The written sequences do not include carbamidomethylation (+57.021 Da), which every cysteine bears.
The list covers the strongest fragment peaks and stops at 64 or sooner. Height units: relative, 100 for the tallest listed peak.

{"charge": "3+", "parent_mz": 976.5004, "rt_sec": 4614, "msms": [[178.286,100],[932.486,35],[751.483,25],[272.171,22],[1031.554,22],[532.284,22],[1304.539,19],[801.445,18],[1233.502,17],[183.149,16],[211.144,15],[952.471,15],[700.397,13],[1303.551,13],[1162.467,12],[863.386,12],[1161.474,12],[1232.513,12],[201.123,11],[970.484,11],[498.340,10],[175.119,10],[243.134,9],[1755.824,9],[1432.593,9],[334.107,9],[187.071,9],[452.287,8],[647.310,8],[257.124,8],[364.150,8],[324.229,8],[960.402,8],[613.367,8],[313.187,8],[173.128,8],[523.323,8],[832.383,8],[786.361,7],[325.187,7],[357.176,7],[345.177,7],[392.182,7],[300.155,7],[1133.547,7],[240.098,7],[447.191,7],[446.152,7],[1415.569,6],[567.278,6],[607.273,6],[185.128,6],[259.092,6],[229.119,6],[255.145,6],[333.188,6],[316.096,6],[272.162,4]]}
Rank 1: SGVTFDPQPALQQGELDLVMTSDILPR
Assignment confidence: fairly high, 90%
Modified residues: none | Elemental formula: C128H207N33O43S | Mass error: +1.6 ppm | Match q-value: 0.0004 | Taxon: Escherichia coli | Measured neutral mass: 2926.479 Da | Order not fixed by the main ion series: S1-T4, F5-D6, P7-Q8, P9-L18
What each peak is:
175.119	y1+
255.145	y2-NH3+
272.171	y2+
300.155	int. GEL
313.187	int. ALQ
324.229	int. ILP
345.177	b4+
364.150	int. TFD
498.340	y4+
607.273	b6+
613.367	y5+
700.397	y6+
801.445	y7+
832.383	b8+
932.486	y8+
1031.554	y9+

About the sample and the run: Species: Escherichia coli. Sample conditions: run type: fraction series; strain: K12; material: affinity pull-down eluate from cell lysate; genotype: SPA-tagged nusG; treatment: anti-FLAG pull-down, bait NusG; extract: sulfo-SDA crosslinked tryptic peptides, peptide size exclusion fraction; fraction: SEC fraction 06. Proteins were cut into peptides with trypsin. These spectra were measured on Orbitrap Fusion Lumos.